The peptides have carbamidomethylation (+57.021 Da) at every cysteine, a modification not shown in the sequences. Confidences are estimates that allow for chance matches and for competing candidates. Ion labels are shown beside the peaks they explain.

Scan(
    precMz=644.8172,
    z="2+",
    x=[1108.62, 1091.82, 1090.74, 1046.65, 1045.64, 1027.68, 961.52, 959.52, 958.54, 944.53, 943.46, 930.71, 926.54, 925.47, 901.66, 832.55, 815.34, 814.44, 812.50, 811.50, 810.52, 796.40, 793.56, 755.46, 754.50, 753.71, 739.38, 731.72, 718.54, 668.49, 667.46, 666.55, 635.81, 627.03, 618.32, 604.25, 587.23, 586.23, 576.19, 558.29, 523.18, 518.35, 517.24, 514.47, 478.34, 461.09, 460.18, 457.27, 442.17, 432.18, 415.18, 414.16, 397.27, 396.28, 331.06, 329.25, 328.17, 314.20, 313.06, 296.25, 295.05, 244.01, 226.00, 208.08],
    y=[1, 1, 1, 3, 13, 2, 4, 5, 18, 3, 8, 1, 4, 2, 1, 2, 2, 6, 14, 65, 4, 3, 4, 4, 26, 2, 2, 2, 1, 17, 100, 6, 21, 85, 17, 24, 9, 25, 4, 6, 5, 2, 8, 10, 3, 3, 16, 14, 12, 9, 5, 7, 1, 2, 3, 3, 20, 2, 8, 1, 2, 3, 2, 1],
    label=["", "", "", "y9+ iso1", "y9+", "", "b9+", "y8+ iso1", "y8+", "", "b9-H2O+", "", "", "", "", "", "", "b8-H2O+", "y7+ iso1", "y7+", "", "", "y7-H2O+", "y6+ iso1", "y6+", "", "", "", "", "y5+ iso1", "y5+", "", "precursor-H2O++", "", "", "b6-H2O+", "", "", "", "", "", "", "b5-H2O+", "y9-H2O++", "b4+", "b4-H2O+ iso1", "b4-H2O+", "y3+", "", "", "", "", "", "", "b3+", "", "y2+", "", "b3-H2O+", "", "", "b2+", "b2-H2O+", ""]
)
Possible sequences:
- ENSFGSPLEFR(+6.02) [99%]
Modifications: a heavy SILAC label on R11
Precursor error: +0.6 ppm
Protein: Serine/arginine repetitive matrix protein 2 (SRRM2, Q9UQ35)
Position in protein: 1324-1334
Protein's organism: Homo sapiens
Neutral mass: 1287.620 Da

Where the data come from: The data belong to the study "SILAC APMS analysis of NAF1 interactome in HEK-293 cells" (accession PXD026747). Sample from Homo sapiens. Sample details: strain: Flp-In T-REx 293; material: cells; time: 3 h induction. Enzyme used for proteolysis: trypsin. The mass spectrometer used for acquisition was LTQ Orbitrap Elite. The fragment scans are low resolution (about ±0.5 m/z).